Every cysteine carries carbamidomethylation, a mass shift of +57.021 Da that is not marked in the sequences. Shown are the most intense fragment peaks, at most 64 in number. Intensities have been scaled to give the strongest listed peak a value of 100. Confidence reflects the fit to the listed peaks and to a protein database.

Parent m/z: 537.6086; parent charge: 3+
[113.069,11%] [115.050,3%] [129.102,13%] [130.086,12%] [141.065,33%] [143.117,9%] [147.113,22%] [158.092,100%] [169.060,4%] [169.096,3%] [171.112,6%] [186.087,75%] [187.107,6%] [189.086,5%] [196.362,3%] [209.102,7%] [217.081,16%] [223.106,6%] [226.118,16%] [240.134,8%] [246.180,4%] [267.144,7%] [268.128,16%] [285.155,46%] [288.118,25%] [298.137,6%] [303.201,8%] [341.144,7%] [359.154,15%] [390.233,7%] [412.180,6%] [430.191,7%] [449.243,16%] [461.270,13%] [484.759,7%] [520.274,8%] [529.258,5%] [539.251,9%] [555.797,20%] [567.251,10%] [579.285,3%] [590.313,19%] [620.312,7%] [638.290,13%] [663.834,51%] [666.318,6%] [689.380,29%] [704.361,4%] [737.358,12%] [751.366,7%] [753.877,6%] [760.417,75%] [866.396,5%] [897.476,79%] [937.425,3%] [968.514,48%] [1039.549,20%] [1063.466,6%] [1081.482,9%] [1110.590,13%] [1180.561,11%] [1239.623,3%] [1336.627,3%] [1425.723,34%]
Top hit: NAVSEAAAHAVEASGVK
Reliability: 0.99
Molecular formula: C67H111N21O25
Monoisotopic mass: 1609.8060 Da
Precursor error: -1.3 ppm
Explained intensity: 80%
Bonds covered: 15 of 16
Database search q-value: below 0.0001
Observed mass: 1609.804 Da
Ions assigned: 129.102: y1-H2O; 130.086: y1-NH3; 143.117: AV-CO internal; 147.113: y1; 158.092: a2; 169.060: b2-NH3; 171.112: AV internal; 186.087: b2; 187.107: y4-NH3++; 189.086: SE-CO internal; 209.102: AH internal; 217.081: SE internal; 246.180: y2; 267.144: b3-H2O; 268.128: b3-NH3; 285.155: b3; 288.118: SEA internal; 303.201: y3; 359.154: SEAA internal; 390.233: y4; 449.243: y9++; 461.270: y5; 484.759: y10++; 520.274: y11++; 555.797: y12++; 590.313: y6; 620.312: y13++; 663.834: y14++; 689.380: y7; 704.361: y15-H2O++; 760.417: y8; 897.476: y9; 968.514: y10; 1039.549: y11; 1110.590: y12; 1239.623: y13; 1425.723: y15

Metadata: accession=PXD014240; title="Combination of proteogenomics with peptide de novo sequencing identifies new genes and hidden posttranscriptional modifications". The sample material stems from Sordaria macrospora. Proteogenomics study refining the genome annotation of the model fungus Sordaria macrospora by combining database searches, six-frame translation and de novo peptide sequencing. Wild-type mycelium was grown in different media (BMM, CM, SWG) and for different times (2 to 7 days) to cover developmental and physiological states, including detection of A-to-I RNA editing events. Recorded for this sample: strain: R19027 (wild type); genotype: wild type; genome: PRJNA391581; material: mycelium; time: 7 days; medium: BMM liquid medium; method: trypsin digestion, pH 8. Proteolytic enzyme: trypsin.